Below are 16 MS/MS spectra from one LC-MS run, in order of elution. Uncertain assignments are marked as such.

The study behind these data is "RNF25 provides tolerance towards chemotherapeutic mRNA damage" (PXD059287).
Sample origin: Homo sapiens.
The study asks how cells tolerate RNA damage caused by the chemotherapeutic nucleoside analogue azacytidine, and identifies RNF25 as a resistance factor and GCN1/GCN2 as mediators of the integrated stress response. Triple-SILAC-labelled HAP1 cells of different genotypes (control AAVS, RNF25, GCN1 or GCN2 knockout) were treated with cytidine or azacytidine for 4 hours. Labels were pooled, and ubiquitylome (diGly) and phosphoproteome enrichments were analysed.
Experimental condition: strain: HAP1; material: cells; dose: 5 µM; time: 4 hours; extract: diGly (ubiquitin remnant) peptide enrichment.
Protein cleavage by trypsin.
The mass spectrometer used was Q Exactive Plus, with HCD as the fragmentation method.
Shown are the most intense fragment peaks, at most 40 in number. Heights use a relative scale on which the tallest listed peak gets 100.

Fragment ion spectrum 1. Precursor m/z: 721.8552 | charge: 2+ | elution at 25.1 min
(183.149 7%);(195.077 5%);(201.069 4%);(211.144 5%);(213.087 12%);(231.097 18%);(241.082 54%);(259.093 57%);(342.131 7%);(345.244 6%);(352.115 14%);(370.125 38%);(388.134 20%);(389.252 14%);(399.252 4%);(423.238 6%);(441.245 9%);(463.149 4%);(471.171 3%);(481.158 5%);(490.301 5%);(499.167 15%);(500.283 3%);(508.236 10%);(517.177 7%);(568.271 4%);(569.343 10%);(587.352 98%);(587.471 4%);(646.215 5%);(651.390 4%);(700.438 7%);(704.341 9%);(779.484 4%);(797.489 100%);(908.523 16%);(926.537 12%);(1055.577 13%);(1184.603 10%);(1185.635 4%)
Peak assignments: y2 +K[GG]K (389.252) | y3 +T (490.301) | y4 +P (587.352) | y5 +L (700.438) | y6 +P (797.489) | y6^2 (399.252) | y7 +E (926.537) | y8 +E (1055.577) | y9 +E (1184.603) | b2 +EE (259.093) | b3 +E (388.134) | b4 +E (517.177) | b5 +E (646.215) | y4-18 (569.343) | y6-18 (779.484) | y7-18 (908.523) | b2-18 (241.082) | b3-18 (370.125) | b4-18 (499.167) | a2 (231.097) | int PL-28 (183.149) | int PL (211.144) | int PTK[GG]-18 (423.238) | int PTK[GG] (441.245)
Rank 1: EEEEEPLPTK[GG]K
Match confidence: 0.80
Lower-ranked matches: EEEEEPLPTKK[GG], probability 0.15
Source protein: Anthrax toxin receptor 2 (ANTXR2, P58335); Observed mass: 1441.696 Da

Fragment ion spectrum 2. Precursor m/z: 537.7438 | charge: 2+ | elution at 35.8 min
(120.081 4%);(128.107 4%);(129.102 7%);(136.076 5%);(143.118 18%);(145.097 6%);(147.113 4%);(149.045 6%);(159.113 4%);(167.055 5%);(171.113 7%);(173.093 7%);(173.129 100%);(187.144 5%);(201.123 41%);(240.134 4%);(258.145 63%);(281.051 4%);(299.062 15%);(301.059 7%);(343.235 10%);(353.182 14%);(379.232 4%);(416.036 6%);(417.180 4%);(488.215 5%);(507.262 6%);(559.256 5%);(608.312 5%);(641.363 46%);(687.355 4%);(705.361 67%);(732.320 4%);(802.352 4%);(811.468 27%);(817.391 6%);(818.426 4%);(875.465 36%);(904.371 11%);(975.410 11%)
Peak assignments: y1 +K (147.113) | y5 (732.320) | y7 +GD (904.371) | y8 +A (975.410) | y8^2 (488.215) | b2 +VA (171.113) | y1-18 (129.102) | y2-18 (258.145) | a2 (143.118)
Rank 1: VAGDC[+125.0477]LDEK
Match confidence: 0.90
Source protein: Leucine-rich repeat-containing protein 59 (LRRC59, Q96AG4); Observed mass: 1073.473 Da
Further peaks fit a co-eluting peptide: TVGLPTAM[Oxidation]AAK (2+), giving b2 (201.123) | y5 (507.262) | y6 (608.312) | y7 (705.361) | y9 (875.465)

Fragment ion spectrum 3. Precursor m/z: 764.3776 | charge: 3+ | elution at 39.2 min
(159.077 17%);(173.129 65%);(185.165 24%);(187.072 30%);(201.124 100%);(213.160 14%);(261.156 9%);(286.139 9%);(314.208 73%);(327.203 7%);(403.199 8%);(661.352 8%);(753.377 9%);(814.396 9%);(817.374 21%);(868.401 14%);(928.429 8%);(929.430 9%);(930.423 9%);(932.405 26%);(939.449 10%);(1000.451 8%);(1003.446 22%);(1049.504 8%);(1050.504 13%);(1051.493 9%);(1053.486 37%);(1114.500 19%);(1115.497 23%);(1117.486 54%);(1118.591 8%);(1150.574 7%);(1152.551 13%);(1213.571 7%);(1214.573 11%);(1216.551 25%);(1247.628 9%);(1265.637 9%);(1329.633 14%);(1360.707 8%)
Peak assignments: y2 +NK (261.156) | y6 (661.352) | y9 +SK[GG]Q (1118.591) | y10 +E (1247.628) | y11 +L (1360.707) | b2 +DA (187.072) | b3 +V (286.139) | a2 (159.077)
Rank 1: DAVSNTTNQLESK[GG]QSAELNK
Match confidence: 0.80
Lower-ranked matches: DAVSNTTNQLESKQSAELNK[GG], probability 0.10
Source protein: Kinectin (KTN1, Q86UP2); Observed mass: 2290.111 Da

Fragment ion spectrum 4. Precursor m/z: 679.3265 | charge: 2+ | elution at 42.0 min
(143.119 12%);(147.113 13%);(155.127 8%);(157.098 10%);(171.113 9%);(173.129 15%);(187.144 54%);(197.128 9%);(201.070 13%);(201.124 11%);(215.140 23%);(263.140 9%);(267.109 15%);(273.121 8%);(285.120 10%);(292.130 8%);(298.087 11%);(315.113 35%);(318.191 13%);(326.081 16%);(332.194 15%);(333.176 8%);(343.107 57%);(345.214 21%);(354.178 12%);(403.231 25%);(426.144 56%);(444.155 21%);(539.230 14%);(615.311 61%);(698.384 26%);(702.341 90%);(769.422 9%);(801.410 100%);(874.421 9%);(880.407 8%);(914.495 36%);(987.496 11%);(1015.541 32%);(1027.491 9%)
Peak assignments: y1 +K (147.113) | y4 +GGA (332.194) | y5 +A (403.231) | y7 +PD (615.311) | y8 +S (702.341) | y9 +V (801.410) | y10 +I (914.495) | y11 +T (1015.541) | b2 +NC[+125.0477] (343.107) | b3 +T (444.155) | y2-17 (201.124) | b2-17 (326.081) | b3-18 (426.144) | b4-18 (539.230) | a2 (315.113) | int TI-28 (187.144) | int TI-18 (197.128) | int TI (215.140)
Rank 1: NC[+125.0477]TIVSPDAGGAK
Match confidence: 0.90
Source protein: Ribose-phosphate pyrophosphokinase 1 (PRPS1, P60891); Observed mass: 1356.638 Da

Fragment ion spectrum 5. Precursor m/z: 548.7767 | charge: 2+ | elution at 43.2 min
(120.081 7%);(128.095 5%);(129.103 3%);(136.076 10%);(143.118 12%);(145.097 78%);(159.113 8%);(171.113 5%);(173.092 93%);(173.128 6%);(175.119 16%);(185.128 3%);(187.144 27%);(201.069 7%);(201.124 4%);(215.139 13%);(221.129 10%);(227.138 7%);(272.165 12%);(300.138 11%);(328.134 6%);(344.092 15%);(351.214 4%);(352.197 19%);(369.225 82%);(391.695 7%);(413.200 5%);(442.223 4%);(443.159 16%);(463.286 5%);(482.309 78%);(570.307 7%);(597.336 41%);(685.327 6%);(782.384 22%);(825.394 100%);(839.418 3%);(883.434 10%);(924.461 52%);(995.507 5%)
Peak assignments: y1 +R (175.119) | y3 +PP (369.225) | y4 +I (482.309) | y5 +D (597.336) | y6^2 +C[+125.0477] (413.200) | y7 +V (924.461) | y8 +A (995.507) | b2 +TA (173.092) | y3-18 (351.214) | y3-17 (352.197) | a2 (145.097) | int AV-28 (143.118) | int AV (171.113) | int VC[+125.0477]-28 (300.138) | int VC[+125.0477] (328.134) | int C[+125.0477]D (344.092) | int VC[+125.0477]D (443.159)
Rank 1: TAVC[+125.0477]DIPPR
Match confidence: 0.90
Observed mass: 1095.539 Da

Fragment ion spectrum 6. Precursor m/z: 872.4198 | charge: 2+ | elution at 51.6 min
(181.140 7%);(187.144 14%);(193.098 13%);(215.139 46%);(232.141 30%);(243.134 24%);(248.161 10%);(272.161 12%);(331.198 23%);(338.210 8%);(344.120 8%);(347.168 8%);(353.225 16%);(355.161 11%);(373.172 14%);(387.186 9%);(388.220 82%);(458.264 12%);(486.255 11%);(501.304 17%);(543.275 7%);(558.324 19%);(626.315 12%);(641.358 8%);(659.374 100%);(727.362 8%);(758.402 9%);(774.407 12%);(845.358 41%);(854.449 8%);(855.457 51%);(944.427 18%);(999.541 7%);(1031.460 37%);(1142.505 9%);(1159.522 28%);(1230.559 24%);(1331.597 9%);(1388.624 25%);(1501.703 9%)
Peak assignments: y2 +GR (232.141) | y3 +D (347.168) | y7 (845.358) | y8 +V (944.427) | y9 +S (1031.460) | y10 +Q (1159.522) | y11 +A (1230.559) | y12 +T (1331.597) | y13 +G (1388.624) | y14 +L (1501.703) | b2 +EI (243.134) | b3-18 (338.210) | a2 (215.139) | int LGT (272.161)
Rank 1: EILGTAQSVGC[+125.0477]NVDGR
Match confidence: 0.90
Source protein: Large ribosomal subunit protein uL11 (RPL12, P30050); Observed mass: 1742.825 Da

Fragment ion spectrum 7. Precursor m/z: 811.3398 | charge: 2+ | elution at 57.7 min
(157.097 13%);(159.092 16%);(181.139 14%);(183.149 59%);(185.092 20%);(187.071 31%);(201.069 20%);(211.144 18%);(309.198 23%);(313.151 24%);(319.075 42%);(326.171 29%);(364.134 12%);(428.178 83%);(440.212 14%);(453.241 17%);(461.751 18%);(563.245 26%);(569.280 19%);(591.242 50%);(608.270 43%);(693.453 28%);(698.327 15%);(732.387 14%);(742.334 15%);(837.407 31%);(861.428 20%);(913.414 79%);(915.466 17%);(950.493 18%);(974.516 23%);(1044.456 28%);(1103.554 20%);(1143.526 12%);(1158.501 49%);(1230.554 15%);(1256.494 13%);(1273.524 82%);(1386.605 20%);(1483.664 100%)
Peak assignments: y8 (915.466) | y9 +C[+125.0477] (1143.526) | y10 +S (1230.554) | a1 (201.069) | a2 (364.134)
Rank 1: C[+125.0477]YSC[+125.0477]GEFGHIQK
Match confidence: 0.90
Source protein: CCHC-type zinc finger nucleic acid binding protein (CNBP, P62633); Observed mass: 1620.665 Da

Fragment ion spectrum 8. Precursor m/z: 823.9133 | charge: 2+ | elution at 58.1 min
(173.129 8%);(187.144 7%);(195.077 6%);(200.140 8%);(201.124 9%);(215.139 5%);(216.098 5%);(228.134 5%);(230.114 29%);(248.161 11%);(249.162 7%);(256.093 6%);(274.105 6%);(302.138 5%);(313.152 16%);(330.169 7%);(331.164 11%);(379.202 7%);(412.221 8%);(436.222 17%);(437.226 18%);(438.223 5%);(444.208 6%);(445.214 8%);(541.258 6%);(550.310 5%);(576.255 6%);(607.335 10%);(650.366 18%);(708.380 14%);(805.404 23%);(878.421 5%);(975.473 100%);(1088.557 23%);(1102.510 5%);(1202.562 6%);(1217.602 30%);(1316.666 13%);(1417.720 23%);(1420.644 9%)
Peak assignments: y6 (650.366) | y7 +C[+125.0477] (878.421) | y8 +P (975.473) | y9 +L (1088.557) | y10 +E (1217.602) | y11 +V (1316.666) | y12 +T (1417.720) | b2 +TQ (230.114) | b3 +T (331.164) | b3-18 (313.152) | b4-18 (412.221) | b5-18 (541.258) | int TV-28 (173.129) | int TV (201.124) | int TVE (330.169) | int PPPS (379.202)
Rank 1: TQTVELPC[+125.0477]PPPSPR
Match confidence: 0.90
Source protein: Kelch domain-containing protein 4 (KLHDC4, Q8TBB5); Observed mass: 1645.812 Da

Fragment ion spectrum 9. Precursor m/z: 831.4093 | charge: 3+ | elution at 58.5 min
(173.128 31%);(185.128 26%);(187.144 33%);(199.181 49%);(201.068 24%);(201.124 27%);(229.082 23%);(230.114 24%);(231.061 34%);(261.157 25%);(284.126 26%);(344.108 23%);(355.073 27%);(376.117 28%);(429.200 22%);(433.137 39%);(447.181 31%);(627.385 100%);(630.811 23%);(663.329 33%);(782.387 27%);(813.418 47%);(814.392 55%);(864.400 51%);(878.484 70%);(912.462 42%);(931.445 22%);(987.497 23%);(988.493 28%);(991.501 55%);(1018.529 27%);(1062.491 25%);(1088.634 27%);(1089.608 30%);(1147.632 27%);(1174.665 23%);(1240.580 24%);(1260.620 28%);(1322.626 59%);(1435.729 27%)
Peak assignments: y1 +K[GG] (261.157) | y6 (878.484) | y10 (1322.626) | y11 +I (1435.729) | y12^2 +Q (782.387) | a2 (199.181)
Rank 1: LLGSM[Oxidation]PENAQIDDDVFDKINK[GG]
Match confidence: 0.65
Lower-ranked matches: LLGSM[Oxidation]PENAQIDDDVFDK[GG]INK, probability 0.25
Source protein: Condensin complex subunit 3 (NCAPG, Q9BPX3); Observed mass: 2491.206 Da

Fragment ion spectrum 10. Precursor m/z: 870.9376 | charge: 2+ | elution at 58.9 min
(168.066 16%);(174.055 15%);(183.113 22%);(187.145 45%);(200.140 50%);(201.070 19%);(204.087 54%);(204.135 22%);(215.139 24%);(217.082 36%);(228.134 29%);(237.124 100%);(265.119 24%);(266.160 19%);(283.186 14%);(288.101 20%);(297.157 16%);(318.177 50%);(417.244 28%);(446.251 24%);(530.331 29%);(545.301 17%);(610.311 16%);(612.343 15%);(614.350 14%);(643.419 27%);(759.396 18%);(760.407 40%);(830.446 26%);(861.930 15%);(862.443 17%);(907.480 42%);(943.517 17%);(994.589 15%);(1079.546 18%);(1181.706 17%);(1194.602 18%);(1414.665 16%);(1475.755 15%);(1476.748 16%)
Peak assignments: y2 +GK (204.135) | y5 +NNI (545.301) | y7 +DV (759.396) | y8 +A (830.446) | y9 +L (943.517) | y12 +DC[+125.0477]Q (1414.665) | b2 +QV (228.134) | a2 (200.140) | precursor-18^2 (861.930)
Rank 1: QVVDC[+125.0477]QLADVNNIGK
Match confidence: 0.90
Source protein: Cytosol aminopeptidase (LAP3, P28838); Observed mass: 1739.861 Da

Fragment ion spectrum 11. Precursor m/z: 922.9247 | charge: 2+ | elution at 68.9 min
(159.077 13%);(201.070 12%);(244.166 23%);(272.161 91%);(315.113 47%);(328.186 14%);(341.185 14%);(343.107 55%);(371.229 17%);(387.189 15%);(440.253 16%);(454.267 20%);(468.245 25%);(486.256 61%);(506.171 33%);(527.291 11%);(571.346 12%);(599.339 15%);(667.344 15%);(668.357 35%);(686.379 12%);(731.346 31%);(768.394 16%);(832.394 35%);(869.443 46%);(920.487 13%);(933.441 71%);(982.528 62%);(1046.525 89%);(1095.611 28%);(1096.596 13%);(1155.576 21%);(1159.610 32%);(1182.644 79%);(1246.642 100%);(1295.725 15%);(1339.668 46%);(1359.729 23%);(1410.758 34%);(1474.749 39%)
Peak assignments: y2 +PK (244.166) | y9 (1155.576) | y11 +PS (1339.668) | b2 +NC[+125.0477] (343.107) | b3 +Y (506.171) | a2 (315.113)
Rank 1: NC[+125.0477]YPSPLNYYNFPK
Match confidence: 0.90
Source protein: Methionine aminopeptidase 1 (METAP1, P53582); Observed mass: 1843.835 Da

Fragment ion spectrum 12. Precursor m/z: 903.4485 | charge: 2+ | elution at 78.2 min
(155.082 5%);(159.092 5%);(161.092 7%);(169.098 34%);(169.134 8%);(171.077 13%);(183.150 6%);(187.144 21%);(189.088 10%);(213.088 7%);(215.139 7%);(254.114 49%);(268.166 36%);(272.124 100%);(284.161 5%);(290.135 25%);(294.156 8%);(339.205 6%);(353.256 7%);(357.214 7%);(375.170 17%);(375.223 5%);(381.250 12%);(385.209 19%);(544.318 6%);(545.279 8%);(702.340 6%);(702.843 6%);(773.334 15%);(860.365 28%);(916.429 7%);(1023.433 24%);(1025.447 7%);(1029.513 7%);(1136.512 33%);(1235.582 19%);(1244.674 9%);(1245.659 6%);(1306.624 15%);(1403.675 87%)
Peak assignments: y2 +C[+125.0477]K (375.170) | y4 +GI (545.279) | y5 +C[+125.0477] (773.334) | y6 +S (860.365) | y7 +Y (1023.433) | y8 +L (1136.512) | y9 +V (1235.582) | y10 +A (1306.624) | y11 +P (1403.675) | y11^2 (702.340) | b2 +TS (189.088) | b3 +T (290.135) | b2-18 (171.077) | b3-18 (272.124) | b4-18 (385.209) | a2 (161.092) | int PA (169.098) | int TL-28 (187.144) | int TL (215.139) | int PAV (268.166) | int LPAV (381.250) | int PAVLY (544.318) | y11^2 M+1 (702.843)
Rank 1: TSTLPAVLYSC[+125.0477]GIC[+125.0477]K
Match confidence: 0.90
Source protein: PHD finger protein 14 (PHF14, O94880); Observed mass: 1804.882 Da

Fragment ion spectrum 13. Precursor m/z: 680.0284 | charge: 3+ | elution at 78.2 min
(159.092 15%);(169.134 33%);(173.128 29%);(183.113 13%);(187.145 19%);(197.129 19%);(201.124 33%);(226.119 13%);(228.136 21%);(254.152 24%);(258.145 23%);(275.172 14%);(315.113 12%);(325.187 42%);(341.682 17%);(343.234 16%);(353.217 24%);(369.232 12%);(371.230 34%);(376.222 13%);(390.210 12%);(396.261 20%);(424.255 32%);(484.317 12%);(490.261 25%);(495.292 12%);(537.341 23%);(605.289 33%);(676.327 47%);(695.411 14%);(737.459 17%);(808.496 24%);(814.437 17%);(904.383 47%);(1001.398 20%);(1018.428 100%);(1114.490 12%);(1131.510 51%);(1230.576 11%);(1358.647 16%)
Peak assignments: y3 +GAK (275.172) | y4 +T (376.222) | y5 +N (490.261) | y6 +D (605.289) | y7 +A (676.327) | y8 +C[+125.0477] (904.383) | y9 +N (1018.428) | y10 +I (1131.510) | y11 +V (1230.576) | y13 +GA (1358.647) | b2 +IS (201.124) | b4 +LG (371.230) | b5 +L (484.317) | b8 +PVG (737.459) | b9 +A (808.496) | y3-17 (258.145) | y9-17 (1001.398) | y10-17 (1114.490) | b2-18 (183.113) | b4-18 (353.217) | a2 (173.128) | a4 (343.234) | int PV-28 (169.134) | int PV (197.129) | int IN (228.136) | int PVG (254.152) | int PVGA (325.187) | int PVGAV (424.255) | int PVGAVI (537.341)
Rank 1: ISLGLPVGAVINC[+125.0477]ADNTGAK
Match confidence: 0.90
Source protein: Large ribosomal subunit protein uL14 (RPL23, P62829); Observed mass: 2037.063 Da

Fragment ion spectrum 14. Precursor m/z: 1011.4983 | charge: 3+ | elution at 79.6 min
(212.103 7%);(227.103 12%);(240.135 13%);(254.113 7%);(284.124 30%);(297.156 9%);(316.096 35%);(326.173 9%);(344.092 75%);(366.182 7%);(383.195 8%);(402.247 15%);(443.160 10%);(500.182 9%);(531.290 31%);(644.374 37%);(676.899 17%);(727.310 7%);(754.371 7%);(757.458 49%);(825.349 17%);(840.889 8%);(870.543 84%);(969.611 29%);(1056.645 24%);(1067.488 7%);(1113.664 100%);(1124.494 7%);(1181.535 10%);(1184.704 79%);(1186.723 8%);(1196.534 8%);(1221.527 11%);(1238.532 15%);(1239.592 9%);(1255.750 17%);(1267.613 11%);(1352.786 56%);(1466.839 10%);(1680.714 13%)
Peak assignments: y3 +NLR (402.247) | y4 +E (531.290) | y5 +L (644.374) | y6 +L (757.458) | y7 +I (870.543) | y8 +V (969.611) | y9 +S (1056.645) | y10 +G (1113.664) | y11 +A (1184.704) | y12 +A (1255.750) | y13 +P (1352.786) | y13^2 (676.899) | y14 +N (1466.839) | b2 +DC[+125.0477] (344.092) | b3 +V (443.160) | b4 +G (500.182) | b7 +PEV (825.349) | b9 +EK[+114.0429] (1196.534) | b13 (1680.714) | a2 (316.096) | int NP (212.103) | int PE (227.103) | int PAA (240.135) | int GPE (284.124) | int PAAG (297.156) | int PEV (326.173) | int VGPE (383.195)
Rank 1: DC[+125.0477]VGPEVEK[+114.0429]AC[+125.0477]ANPAAGSVILLENLR
Match confidence: 0.90
Source protein: Phosphoglycerate kinase 1 (PGK1, P00558); Observed mass: 3031.473 Da

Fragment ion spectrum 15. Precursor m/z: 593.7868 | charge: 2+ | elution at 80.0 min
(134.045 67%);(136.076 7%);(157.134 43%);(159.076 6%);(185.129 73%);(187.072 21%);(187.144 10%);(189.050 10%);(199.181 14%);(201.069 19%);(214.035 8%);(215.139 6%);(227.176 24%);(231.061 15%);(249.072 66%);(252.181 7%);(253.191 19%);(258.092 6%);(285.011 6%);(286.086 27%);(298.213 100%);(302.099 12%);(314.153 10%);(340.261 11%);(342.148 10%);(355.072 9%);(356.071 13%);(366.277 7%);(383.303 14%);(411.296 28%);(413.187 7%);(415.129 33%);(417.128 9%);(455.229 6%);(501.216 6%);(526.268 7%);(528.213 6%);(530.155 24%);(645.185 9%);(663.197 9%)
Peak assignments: y1 +D (134.045) | y2 +D (249.072) | y5 +C[+125.0477]GE (663.197) | b2 +AL (185.129) | b3 +L (298.213) | b4 +L (411.296) | y2-18 (231.061) | y4-18 (417.128) | y5-18 (645.185) | a2 (157.134) | a4 (383.303) | int GE-28 (159.076) | int GE (187.072) | int LL-28 (199.181) | int LL (227.176) | int C[+125.0477]G-28 (258.092) | int C[+125.0477]G (286.086) | int GED (302.099) | int LC[+125.0477]-28 (314.153) | int LLL (340.261) | int LC[+125.0477] (342.148) | int C[+125.0477]GE (415.129) | int LC[+125.0477]GE (528.213) | int C[+125.0477]GED (530.155)
Rank 1: ALLLLC[+125.0477]GEDD
Match confidence: 0.90
Source protein: Annexin A5 (ANXA5, P08758); Observed mass: 1185.559 Da

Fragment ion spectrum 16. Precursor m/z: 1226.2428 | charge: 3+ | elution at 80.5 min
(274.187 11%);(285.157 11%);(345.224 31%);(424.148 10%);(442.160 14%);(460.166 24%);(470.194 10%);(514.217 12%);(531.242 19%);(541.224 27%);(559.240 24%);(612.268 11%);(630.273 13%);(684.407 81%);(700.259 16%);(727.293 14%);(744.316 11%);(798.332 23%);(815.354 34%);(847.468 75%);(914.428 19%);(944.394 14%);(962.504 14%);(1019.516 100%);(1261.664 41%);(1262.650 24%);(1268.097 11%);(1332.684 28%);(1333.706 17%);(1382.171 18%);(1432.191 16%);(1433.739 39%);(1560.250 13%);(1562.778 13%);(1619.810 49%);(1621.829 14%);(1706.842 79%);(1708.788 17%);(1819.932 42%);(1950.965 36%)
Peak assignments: y2 +VR (274.187) | y3 +A (345.224) | y6 +PLE (684.407) | y7 +Y (847.468) | y8 +D (962.504) | y9 +G (1019.516) | y10 +K[+114.0429] (1261.664) | y11 +A (1332.684) | y12 +T (1433.739) | y13 +E (1562.778) | y14 +G (1619.810) | y15 +S (1706.842) | y16 +L (1819.932) | y17 +M (1950.965) | y22^2 (1268.097) | y24^2 +LD (1382.171) | b5 (460.166) | b6 +V (559.240) | b7 +A (630.273) | b8 +N (744.316) | b9 +A (815.354) | b10 +V (914.428) | b5-18 (442.160) | b6-18 (541.224) | b7-18 (612.268) | b8-17 (727.293) | b9-17 (798.332) | a6 (531.242) | int VAN (285.157)
Rank 1: AEGSDVANAVLDGADC[+125.0477]IMLSGETAK[+114.0429]GDYPLEAVR
Match confidence: 0.90
Source protein: Pyruvate kinase PKM (PKM, P14618); Observed mass: 3675.707 Da